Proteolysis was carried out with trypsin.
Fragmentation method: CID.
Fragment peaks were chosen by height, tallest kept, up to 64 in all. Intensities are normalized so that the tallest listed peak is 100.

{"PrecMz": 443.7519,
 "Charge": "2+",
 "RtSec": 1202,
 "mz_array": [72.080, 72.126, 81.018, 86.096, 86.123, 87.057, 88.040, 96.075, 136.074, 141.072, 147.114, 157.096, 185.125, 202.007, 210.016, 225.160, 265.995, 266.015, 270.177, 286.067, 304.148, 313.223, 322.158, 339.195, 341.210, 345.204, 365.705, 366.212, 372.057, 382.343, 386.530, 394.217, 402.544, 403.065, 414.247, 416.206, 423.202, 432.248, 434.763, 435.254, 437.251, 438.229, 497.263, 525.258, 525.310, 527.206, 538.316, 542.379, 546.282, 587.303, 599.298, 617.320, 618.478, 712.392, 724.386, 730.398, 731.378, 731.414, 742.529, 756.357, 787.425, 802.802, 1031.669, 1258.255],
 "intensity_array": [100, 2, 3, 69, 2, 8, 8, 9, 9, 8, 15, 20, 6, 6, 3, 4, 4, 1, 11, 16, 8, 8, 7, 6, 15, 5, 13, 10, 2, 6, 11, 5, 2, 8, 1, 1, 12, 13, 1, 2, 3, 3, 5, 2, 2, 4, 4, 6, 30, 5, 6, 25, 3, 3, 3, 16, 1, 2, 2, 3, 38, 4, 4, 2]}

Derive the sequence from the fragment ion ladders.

The precursor ion at m/z 443.7519 carries charge 2+, so its neutral mass is 885.489 Da.

y ions: C-terminus first, starting mass water plus a proton (19.018):
y1 147.114: +128.096 = K
y3 345.204: +198.090 = possibly P + T (order not shown)
y4 432.248: +87.044 = S
y5 546.282: +114.034 = N
y6 617.320: +71.038 = A
y7 730.398: +113.078 = L/I
y8 787.425: +57.027 = G
Between the last y ion and the whole peptide (MH+): 99.07 = V

b-ion series, N-terminus onward, starting at 1.007 (a proton):
b? 157.096: +156.089 = possibly R, or G + V (order not shown)
b? 270.177: +113.081 = L/I
b? 341.210: +71.033 = A

Sequence with mass gaps: VGLANS{198.090}K. Mass does not tell L from I, so L stands for either.

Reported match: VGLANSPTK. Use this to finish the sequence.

PT accounts for the 198.090 gap (calc. 198.100).
Peptide mass: 885.492 Da (calculated).

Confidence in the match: confident, 99%
Peak annotations: 72.080: V immonium, 86.096: L/I immonium, 147.114: y1, 157.096: b2, 185.125: int LA, 270.177: b3, 313.223: a4, 341.210: b4, 345.204: y3, 365.705: y7^2+, 394.217: y8^2+, 432.248: y4, 437.251: b5-18, 438.229: b5-17, 525.258: b6-17, 546.282: y5, 599.298: y6-18, 617.320: y6, 712.392: y7-18, 730.398: y7, 787.425: y8